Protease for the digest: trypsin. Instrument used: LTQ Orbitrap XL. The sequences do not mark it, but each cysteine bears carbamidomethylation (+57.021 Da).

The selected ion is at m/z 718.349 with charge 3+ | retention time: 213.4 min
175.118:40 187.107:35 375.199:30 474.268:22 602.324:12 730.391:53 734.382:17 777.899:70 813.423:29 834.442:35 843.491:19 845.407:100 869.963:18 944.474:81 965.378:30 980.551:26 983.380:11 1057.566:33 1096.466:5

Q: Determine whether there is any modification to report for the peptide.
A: No, there is none to report.

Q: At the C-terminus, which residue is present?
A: The residue is arginine (R).

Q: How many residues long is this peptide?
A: 19 residues long.

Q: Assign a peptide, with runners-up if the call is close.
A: YGICGAMETLLVDQQVAER
Conf.: 0.99
Competing matches: -

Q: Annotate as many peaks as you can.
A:
ion	m/z
y1	175.118
y3	375.199
y4	474.268
y5	602.324
y6	730.391
y7	845.407
y8	944.474
b9-H2O	965.378
b9	983.380
y9	1057.566
b10	1096.466

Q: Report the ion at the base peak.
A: Identity of m/z 845.407: y7 - the last 7 residues (DQQVAER), charge 1+.

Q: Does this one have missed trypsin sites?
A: The peptide contains none.